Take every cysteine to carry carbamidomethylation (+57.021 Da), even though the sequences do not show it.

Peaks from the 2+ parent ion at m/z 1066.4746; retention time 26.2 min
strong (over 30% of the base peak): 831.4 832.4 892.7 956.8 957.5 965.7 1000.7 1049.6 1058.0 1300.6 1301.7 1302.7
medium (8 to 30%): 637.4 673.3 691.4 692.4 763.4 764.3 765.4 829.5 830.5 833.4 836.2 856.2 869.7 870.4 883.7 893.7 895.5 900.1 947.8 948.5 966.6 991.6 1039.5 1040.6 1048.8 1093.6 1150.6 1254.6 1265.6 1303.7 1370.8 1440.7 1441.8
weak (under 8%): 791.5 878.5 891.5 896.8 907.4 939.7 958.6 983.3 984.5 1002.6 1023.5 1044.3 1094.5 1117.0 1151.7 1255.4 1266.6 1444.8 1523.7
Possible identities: {"SDHPEKVNKDDEEFIESN": "confident"}
Modifications: none
Formula: C89H134N24O37
Explained intensity: 17%
Peptide ends: one end was not made by the enzyme
Order not shown by the fragments: S1-D2, H3-N8, K9-D10, F14-I15, E16-S17
Peak labels:
- 965.7: y16(2+)
- 907.4: b8
- 1150.6: b10
- 1265.6: b11
- 1523.7: b13
- 892.7: b15(2+)
- 1000.7: b17(2+)
- 1151.7: b10 isotope
- 1266.6: b11 isotope

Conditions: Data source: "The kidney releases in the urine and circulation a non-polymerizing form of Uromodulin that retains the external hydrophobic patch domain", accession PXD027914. The sample was obtained from Homo sapiens. Sample conditions: method: Orbitrap Fusion Lumos, chymotrypsin digest, CID. For digestion, chymotrypsin was used. Peptide fragmentation: CID. Fragment m/z values are accurate only to about 0.5.